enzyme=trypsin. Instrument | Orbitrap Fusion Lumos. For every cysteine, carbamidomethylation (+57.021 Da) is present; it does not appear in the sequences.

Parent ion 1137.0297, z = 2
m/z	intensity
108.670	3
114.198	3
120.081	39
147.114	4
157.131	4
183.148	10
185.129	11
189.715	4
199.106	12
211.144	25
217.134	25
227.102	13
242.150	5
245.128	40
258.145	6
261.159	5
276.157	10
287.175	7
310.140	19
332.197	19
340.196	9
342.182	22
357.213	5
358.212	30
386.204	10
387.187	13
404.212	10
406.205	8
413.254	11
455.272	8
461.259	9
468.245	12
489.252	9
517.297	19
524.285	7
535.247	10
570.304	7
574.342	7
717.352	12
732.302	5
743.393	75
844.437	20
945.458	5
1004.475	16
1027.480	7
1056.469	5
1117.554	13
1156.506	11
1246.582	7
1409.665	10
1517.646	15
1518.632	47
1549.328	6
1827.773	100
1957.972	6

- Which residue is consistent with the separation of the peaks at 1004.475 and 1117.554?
  Between the peaks lies a gap of 113.079, matching leucine or isoleucine (L/I), for which the residue mass is 113.084.

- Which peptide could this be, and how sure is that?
  FPLMLDM[Oxidation]YELCTPELQEK
How sure: confident

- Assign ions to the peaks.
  [(120.081, "immonium F"), (147.114, "y(1)"), (183.148, "PL-CO internal"), (199.106, "TP internal"), (211.144, "PL internal"), (217.134, "a(2)"), (227.102, "PE internal"), (242.150, "LQ internal"), (245.128, "b(2)"), (258.145, "y(2)-H2O"), (276.157, "y(2)"), (340.196, "b(3)-H2O"), (342.182, "PLM internal"), (358.212, "b(3)"), (386.204, "y(3)-H2O"), (387.187, "y(3)-NH3"), (404.212, "y(3)"), (461.259, "a(4)"), (468.245, "PELQ internal"), (489.252, "b(4)"), (517.297, "y(4)"), (717.352, "b(6)"), (743.393, "y(6)"), (844.437, "y(7)"), (1004.475, "y(8)"), (1027.480, "b(8)"), (1117.554, "y(9)"), (1156.506, "b(9)"), (1246.582, "y(10)"), (1409.665, "y(11)")]

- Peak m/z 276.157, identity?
  The ion y(2) gives the peak at m/z 276.157; it corresponds to the last 2 residues (EK), charge 1+.

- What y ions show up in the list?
  y1, y2, y3, y4, y6, y7, y8, y9, y10 and y11.

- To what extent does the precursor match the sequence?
  The theoretical m/z is 1137.0306, which gives an error of -0.8 ppm.

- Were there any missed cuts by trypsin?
  None present.